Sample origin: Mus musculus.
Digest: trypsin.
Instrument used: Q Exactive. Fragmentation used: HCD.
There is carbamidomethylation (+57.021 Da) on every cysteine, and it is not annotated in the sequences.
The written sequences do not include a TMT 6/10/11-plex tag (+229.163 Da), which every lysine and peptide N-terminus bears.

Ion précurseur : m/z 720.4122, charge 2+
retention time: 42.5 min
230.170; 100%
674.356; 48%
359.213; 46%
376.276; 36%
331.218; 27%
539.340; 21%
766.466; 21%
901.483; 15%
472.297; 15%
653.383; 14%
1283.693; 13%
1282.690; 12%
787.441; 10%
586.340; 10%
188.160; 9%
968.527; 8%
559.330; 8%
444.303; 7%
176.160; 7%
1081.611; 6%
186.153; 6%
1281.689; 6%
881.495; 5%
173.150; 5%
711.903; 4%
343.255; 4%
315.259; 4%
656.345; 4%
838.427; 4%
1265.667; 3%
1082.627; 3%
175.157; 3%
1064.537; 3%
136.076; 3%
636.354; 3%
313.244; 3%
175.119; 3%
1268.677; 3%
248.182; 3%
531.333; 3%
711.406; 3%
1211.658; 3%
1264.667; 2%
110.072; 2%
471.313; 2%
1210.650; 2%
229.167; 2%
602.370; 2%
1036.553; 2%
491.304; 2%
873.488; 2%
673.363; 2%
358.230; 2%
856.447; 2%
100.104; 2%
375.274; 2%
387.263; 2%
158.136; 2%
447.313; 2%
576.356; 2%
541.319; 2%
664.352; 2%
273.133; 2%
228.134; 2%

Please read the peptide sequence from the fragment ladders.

Precursor: m/z 720.4122; charge: 2+; neutral mass: 1438.810 Da.

With water plus a proton (19.018) as the starting point, the y ladder from the C-terminus reads:
y1 376.276: +357.258 = K(+229.16)
y2 539.340: +163.064 = Y
y3 653.383: +114.043 = N
y4 766.466: +113.083 = L/I
y5 881.495: +115.029 = D
y6 968.527: +87.032 = S
y7 1081.611: +113.084 = L/I
From the last y ion up to MH+: 358.21 = possibly E, after taking off the terminal +229.16

Take a proton (1.007) as the start and read the b series from the N-terminus:
b1 359.213: +358.206 = possibly E, after taking off the terminal +229.16
b2 472.297: +113.084 = L/I
b3 559.330: +87.033 = S
b4 674.356: +115.026 = D
b5 787.441: +113.085 = L/I
b6 901.483: +114.042 = N
Interval from the last b ion to the full peptide (MH+ less H2O): 520.32 = a gap that fits K(+229.16) + Y (order open)

From these steps alone: <358.206>LSDLNYK. Any L could be I.

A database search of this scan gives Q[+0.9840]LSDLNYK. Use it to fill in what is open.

[+229.1629]-Q[+0.9840] accounts for the 358.206 gap (calc. 358.206).
Calculated mass 1438.807 Da; observed 1438.810 Da.

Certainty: 99%
Fragment annotation: immonium Y (136.08); internal LN (228.13); cleaved tag (230.17); a_1 (331.22); b_1 (359.21); y_1 (376.28); a_2 (444.30); b_2 (472.30); a_3 (531.33); y_2 (539.34); b_3 (559.33); y_3-NH3 (636.35); y_3 (653.38); b_4-H2O (656.35); b_4 (674.36); precursor-H2O²⁺ (711.41); precursor-NH3²⁺ (711.90); y_4 (766.47); b_5 (787.44); a_6 (873.49); y_5 (881.50); b_6 (901.48); y_6 (968.53); y_7 (1081.61)